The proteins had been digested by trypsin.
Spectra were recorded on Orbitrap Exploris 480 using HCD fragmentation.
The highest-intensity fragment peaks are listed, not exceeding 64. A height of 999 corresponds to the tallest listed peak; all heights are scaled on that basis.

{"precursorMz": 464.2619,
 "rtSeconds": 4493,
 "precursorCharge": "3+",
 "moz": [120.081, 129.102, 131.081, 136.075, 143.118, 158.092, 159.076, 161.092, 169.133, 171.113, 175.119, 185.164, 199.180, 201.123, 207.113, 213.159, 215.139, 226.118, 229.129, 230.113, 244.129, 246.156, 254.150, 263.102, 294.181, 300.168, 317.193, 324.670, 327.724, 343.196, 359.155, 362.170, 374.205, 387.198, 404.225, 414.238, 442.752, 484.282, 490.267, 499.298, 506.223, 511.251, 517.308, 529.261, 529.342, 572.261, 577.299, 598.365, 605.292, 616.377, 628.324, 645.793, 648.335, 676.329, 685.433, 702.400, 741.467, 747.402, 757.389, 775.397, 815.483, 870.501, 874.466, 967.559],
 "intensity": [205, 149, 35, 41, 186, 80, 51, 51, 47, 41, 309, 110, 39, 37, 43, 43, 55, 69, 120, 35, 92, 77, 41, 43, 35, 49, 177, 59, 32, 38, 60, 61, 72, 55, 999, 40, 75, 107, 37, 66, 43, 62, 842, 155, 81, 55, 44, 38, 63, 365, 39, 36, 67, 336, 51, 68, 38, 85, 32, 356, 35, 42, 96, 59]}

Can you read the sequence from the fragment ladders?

At charge 3+, a precursor m/z of 464.2619 gives a neutral mass of 1389.764 Da.

Stepping through the y ions from the C-terminus, beginning from water plus a proton (19.018):
y1 175.119: +156.101 = R
y2 246.156: +71.037 = A
y3 317.193: +71.037 = A
y4 404.225: +87.032 = S
y5 517.308: +113.083 = L/I
y6 616.377: +99.069 = V
Final y -> MH+: 774.39 = a stretch that the mass alone does not identify

Series: b; read from: N-terminus; start: a proton (1.007):
b2 171.113: +170.106 = a gap consistent with A + V, or G + L/I
b4 414.238: +243.125 = a gap consistent with D + K, or R + S
b5 529.261: +115.023 = D
b6 676.329: +147.068 = F
b7 775.397: +99.068 = V
b8 874.466: +99.069 = V

These steps get as far as [170.106 Da][243.125 Da]DFVVLSAAR, leaving the gaps open. Any L could be I.

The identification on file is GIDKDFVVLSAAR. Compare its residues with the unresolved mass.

GI accounts for the 170.106 gap (calc. 170.106).
DK accounts for the 243.125 gap (calc. 243.122).
The whole peptide comes to 1389.762 Da, against 1389.764 measured.

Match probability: 99%
Fragment assignments: 120.081 is Imm-F, 131.081 is int(SA-CO), 143.118 is a2, 158.092 is y1-NH3, 159.076 is int(SA), 171.113 is b2, 175.119 is y1, 185.164 is int(VL-CO), 201.123 is int(LS), 213.159 is int(VL), 229.129 is y2-NH3, 230.113 is int(SAA), 244.129 is int(DK), 246.156 is y2, 263.102 is int(DF), 300.168 is y3-NH3, 317.193 is y3, 343.196 is int(LSAA), 359.155 is int(DKD), 362.170 is int(DFV), 387.198 is y4-NH3, 404.225 is y4, 414.238 is b4, 490.267 is int(KDFV), 499.298 is y5-H2O, 506.223 is int(DKDF), 511.251 is b5-H2O, 517.308 is y5, 529.261 is b5, 598.365 is y6-H2O, 616.377 is y6, 648.335 is a6, 676.329 is b6, 747.402 is a7, 757.389 is b7-H2O, 775.397 is b7, 874.466 is b8